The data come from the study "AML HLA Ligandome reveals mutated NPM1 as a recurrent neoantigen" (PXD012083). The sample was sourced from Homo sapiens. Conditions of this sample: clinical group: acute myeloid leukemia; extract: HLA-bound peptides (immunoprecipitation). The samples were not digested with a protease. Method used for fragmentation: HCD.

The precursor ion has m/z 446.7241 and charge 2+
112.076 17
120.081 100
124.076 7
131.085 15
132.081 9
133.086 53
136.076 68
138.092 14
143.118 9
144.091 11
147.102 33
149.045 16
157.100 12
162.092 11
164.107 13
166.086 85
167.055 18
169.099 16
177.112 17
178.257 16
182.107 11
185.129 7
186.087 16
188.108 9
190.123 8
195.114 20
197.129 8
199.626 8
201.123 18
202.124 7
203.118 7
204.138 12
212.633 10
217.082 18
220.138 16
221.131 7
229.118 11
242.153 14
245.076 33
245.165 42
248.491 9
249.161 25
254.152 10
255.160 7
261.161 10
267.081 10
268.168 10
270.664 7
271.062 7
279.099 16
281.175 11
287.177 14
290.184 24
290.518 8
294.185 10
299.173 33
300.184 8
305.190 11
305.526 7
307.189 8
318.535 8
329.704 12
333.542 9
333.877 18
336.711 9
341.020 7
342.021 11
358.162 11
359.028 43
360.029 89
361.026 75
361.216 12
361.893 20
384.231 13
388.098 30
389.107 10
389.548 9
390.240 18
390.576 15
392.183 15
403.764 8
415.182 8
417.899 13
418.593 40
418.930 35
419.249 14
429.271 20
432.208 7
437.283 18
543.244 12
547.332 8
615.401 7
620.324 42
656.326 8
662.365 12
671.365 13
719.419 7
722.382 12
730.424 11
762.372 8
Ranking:
1. DEIGQLAF, probability 0.98
Modified residues: none
Precursor mass error: -0.2 ppm
Share of listed intensity explained: 15%
Bonds covered: 6 of 7
Protein: Activating signal cointegrator 1 complex subunit 3 (ASCC3, Q8N3C0)
Residues: 464-471
Taxon: Homo sapiens
Observed mass: 891.434 Da
Peaks accounted for: 120.081 = Imm-F; 166.086 = y1; 245.076 = b2; 217.082 = a2; 543.244 = b5; 358.162 = b3; 415.182 = b4; 656.326 = b6